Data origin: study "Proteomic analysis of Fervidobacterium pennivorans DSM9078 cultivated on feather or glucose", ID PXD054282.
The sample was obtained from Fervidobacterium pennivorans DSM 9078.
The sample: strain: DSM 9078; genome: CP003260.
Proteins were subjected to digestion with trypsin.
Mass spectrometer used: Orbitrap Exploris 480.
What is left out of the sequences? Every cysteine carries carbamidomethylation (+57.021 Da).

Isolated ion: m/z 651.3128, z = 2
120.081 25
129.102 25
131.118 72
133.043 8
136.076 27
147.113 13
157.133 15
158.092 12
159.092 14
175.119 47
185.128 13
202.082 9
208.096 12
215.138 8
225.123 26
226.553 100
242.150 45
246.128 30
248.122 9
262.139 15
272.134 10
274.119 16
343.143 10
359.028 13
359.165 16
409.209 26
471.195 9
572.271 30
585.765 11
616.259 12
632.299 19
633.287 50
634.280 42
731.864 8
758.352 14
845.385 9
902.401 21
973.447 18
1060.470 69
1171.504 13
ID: LQSAGSWYFDK (0.99)
Theoretical neutral mass: 1300.6088 Da
Explained intensity: 43%
Bond coverage: 9 of 10
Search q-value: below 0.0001
Protein match: ABC-type sugar transport system, periplasmic component (Ferpe_1216, H9UCR1)
Position in protein: 198-208
Observed mass: 1300.611 Da
Termini: one end was not made by the enzyme
Order taken from the database: L1-Q2
Peaks accounted for:
- 120.081: imm. F
- 129.102: y1-H2O
- 136.076: imm. Y
- 147.113: y1
- 159.092: imm. W
- 225.123: b2-NH3
- 242.150: b2
- 262.139: y2
- 409.209: y3
- 572.271: y4
- 585.765: y10-H2O^2
- 758.352: y5
- 845.385: y6
- 902.401: y7
- 973.447: y8
- 1060.470: y9
- 1171.504: y10-NH3